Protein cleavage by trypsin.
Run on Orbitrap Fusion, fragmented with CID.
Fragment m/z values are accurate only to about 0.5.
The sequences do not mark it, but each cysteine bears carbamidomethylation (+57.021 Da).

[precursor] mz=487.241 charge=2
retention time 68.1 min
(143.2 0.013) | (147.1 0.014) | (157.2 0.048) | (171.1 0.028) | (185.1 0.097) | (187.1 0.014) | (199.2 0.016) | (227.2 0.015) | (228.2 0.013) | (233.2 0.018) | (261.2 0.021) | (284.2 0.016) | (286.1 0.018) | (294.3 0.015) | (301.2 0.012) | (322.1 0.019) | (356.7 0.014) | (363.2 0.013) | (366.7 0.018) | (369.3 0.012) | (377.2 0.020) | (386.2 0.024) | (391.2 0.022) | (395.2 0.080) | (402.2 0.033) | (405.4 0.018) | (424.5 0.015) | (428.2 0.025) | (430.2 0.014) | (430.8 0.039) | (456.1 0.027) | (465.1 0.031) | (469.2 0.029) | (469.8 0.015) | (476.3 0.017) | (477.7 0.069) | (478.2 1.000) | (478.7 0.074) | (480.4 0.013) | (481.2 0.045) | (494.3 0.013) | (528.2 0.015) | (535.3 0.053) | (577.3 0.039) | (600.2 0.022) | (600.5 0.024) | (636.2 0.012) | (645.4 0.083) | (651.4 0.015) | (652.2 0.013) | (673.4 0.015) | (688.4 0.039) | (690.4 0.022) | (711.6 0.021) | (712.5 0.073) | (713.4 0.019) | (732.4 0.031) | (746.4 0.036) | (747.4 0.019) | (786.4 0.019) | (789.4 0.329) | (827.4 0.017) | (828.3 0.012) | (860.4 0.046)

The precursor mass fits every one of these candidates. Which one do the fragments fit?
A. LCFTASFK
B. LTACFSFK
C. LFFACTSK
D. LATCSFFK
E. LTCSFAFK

The answer is D, LATCSFFK. The counts of b and y ions that match are 5 for A, 8 for B, 7 for C, 11 for D and 5 for E.

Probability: 98%
Identified fragments: 157.2 [a2], 185.1 [b2], 395.2 [y6++], 428.2 [b4-H2O], 430.8 [y7++], 478.2 [parent-H2O++], 688.4 [y5], 789.4 [y6], 860.4 [y7]